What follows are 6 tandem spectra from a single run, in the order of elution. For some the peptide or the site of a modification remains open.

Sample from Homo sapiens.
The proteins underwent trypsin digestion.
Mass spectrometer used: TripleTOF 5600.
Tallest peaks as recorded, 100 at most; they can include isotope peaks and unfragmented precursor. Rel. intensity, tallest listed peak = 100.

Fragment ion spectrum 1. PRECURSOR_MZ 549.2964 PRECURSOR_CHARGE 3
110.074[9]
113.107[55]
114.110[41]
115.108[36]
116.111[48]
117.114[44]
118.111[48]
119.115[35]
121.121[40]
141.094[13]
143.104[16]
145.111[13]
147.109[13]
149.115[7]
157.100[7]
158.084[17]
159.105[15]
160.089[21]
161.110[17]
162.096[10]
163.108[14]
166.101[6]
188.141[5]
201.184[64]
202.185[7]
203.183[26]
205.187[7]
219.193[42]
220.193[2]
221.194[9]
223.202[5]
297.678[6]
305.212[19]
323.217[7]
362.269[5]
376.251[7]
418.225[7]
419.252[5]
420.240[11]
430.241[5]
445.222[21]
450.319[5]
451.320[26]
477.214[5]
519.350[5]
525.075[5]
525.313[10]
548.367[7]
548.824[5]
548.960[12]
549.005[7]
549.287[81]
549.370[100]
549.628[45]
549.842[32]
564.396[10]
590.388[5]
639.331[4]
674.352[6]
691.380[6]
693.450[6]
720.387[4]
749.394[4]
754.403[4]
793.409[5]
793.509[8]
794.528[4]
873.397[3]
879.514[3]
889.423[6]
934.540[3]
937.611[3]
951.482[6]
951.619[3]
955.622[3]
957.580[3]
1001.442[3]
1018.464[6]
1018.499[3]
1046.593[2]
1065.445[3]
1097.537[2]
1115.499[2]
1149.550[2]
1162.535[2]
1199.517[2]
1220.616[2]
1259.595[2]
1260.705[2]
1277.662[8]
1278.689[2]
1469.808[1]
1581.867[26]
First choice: (itraq8)-DRDM(ox)DELK(itraq8) [about even]
Fragment ions:
  113.11 reporter
  114.11 reporter
  115.11 reporter
  116.11 reporter
  117.11 reporter
  118.11 reporter
  119.12 reporter
  121.12 reporter
  305.21 whole tag
  420.24 b1+
  451.32 y1+
  477.21 b5++
  564.40 y2+
  674.35 b3-NH3+
  691.38 b3+
  693.45 y3+
  1065.45 b6-NH3+

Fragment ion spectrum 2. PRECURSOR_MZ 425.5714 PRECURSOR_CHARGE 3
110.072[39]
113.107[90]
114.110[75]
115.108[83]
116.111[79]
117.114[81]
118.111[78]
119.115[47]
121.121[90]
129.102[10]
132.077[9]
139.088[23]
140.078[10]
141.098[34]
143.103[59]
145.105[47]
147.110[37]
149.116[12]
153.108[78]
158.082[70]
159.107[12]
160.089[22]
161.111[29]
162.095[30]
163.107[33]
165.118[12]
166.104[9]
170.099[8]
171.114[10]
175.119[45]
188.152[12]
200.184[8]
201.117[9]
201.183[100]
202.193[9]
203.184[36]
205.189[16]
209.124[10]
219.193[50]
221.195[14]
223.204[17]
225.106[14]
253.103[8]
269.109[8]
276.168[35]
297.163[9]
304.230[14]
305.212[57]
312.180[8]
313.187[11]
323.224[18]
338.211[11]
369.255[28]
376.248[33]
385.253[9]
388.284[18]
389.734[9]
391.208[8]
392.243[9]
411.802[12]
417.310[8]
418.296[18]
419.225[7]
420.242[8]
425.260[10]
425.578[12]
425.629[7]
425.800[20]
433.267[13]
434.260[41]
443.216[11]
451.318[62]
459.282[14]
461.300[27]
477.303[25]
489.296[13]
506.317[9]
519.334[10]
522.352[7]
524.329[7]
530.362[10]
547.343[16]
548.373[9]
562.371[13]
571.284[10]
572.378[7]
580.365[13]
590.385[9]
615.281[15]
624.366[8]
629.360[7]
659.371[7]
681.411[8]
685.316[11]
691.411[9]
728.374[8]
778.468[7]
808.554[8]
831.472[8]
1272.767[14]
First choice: (itraq8)-EIISHDTR [less likely]
Fragment ions:
  110.07 imm H
  113.11 reporter
  114.11 reporter
  115.11 reporter
  116.11 reporter
  117.11 reporter
  118.11 reporter
  119.12 reporter
  121.12 reporter
  175.12 y1+
  276.17 y2+
  305.21 whole tag
  434.26 b1+
  547.34 b2+
  615.28 y5+
  728.37 y6+

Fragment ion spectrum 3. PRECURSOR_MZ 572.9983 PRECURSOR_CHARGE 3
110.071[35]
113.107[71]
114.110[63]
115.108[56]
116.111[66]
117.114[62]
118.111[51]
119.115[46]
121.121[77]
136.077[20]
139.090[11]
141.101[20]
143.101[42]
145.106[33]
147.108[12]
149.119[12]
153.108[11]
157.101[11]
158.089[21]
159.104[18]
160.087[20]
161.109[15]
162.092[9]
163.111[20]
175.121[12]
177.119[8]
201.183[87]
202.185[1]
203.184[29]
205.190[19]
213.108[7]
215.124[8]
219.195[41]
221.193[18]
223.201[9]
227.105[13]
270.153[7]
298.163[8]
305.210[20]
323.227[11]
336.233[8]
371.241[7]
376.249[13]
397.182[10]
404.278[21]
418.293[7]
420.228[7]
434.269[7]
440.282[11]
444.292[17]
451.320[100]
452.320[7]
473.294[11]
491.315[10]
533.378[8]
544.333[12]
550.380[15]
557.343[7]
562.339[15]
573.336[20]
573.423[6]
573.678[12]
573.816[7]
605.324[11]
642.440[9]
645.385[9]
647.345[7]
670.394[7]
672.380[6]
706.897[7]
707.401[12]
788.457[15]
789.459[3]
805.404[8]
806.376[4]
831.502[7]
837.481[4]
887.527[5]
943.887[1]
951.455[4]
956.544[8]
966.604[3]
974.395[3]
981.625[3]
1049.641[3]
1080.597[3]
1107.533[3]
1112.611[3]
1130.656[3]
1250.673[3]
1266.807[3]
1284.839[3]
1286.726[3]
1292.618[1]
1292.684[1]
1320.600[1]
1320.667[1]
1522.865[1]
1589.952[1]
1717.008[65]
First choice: unassigned

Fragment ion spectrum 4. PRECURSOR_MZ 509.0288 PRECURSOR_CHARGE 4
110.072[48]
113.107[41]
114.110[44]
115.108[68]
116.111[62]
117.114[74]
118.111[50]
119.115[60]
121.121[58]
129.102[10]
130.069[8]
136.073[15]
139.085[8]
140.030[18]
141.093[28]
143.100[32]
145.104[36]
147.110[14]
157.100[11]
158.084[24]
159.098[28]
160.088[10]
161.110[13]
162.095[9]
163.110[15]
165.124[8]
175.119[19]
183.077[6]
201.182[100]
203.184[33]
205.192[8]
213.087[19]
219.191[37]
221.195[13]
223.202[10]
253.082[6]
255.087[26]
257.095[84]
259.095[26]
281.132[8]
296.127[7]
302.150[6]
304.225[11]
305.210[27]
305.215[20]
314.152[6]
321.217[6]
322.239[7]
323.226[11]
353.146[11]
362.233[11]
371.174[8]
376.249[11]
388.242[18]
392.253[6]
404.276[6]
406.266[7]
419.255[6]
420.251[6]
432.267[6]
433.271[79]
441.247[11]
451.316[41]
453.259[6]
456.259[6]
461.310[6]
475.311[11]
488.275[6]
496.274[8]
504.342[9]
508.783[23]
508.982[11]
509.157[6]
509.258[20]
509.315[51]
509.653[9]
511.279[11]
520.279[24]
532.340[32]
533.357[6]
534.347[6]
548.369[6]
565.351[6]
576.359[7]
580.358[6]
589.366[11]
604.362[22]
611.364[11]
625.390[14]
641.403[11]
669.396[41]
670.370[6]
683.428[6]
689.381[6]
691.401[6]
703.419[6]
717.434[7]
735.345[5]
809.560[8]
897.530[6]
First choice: (itraq8)-QVAQNLDRFHTFPR [less likely]
Fragment ions:
  110.07 imm H
  113.11 reporter
  114.11 reporter
  115.11 reporter
  116.11 reporter
  117.11 reporter
  118.11 reporter
  119.12 reporter
  121.12 reporter
  175.12 y1+
  305.22 whole tag
  433.27 b1+
  504.34 a2+
  532.34 b2+

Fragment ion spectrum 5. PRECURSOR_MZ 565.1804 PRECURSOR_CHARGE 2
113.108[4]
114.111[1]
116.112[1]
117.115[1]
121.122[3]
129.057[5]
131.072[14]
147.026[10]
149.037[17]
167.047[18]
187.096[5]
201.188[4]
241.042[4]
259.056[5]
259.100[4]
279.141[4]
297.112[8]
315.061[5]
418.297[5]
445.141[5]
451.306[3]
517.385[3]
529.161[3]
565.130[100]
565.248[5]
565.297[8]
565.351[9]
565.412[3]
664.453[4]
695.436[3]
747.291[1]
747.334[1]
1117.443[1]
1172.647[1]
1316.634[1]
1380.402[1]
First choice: none found

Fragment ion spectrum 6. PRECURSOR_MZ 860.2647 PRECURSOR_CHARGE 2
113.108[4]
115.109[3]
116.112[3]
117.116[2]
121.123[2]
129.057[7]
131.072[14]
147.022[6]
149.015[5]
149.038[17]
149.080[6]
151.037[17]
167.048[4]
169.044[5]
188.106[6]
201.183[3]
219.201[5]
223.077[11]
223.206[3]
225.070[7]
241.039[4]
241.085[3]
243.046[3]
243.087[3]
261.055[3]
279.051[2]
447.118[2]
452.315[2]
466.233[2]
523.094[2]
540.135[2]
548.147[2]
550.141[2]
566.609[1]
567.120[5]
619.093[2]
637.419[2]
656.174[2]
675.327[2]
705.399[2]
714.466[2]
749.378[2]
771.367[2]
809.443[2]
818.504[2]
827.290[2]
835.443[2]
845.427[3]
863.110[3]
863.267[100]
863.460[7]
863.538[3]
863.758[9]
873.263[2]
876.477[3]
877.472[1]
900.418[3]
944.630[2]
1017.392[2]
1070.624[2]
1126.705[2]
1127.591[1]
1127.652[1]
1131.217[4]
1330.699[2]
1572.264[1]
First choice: none found